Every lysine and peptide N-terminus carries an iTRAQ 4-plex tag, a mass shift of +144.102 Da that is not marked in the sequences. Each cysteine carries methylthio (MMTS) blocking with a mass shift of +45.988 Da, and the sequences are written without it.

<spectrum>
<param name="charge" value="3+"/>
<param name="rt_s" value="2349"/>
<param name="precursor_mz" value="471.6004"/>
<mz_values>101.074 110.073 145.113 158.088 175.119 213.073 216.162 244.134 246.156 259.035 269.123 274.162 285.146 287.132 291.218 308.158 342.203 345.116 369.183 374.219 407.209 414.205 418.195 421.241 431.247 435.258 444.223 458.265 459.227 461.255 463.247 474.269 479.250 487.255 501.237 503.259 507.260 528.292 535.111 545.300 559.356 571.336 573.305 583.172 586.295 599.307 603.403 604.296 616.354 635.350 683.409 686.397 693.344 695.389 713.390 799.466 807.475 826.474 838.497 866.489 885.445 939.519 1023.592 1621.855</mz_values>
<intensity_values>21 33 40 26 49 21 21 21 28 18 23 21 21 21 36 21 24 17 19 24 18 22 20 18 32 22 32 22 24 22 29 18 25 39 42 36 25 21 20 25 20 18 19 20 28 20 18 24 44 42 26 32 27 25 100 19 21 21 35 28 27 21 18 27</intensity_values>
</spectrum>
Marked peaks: 175.119 -> y(1); 474.269 -> y(4); 545.300 -> y(5); 713.390 -> y(7); 826.474 -> y(8); 246.156 -> b(1); 374.219 -> b(2); 287.132 -> y(2)-NH3; 599.307 -> y(6)-NH3; 695.389 -> y(7)-H2O; 414.205 -> b(3)-NH3; 342.203 -> b(5)-NH3(2+)
What it could be:
* TQGRIPAAAVER - secure
Chemical formula: C57[13C]3H105N20[15N]O18
Monoisotopic mass: 1411.8017 Da
Precursor error: -15.8 ppm
Bond coverage: 7 of 11
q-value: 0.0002
Source protein: Four-carbon acid sugar kinase family protein (DN052_07855, A0A2W1K403)
Observed mass: 1411.779 Da
Stretches of unproven order: G3-R4, P6-A7, A9-E11

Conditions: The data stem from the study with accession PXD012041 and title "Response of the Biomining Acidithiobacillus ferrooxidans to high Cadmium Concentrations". Species sampled: Acidithiobacillus ferrooxidans ATCC 53993. Experimental condition: strain: ATCC 53993; material: cells; itraq mix: control (114), adapted to 100 mM CdSO4 (115), 60 min shock in 75 mM CdSO4 (116). Digestion of the proteins employed trypsin. Instrument = TripleTOF 5600.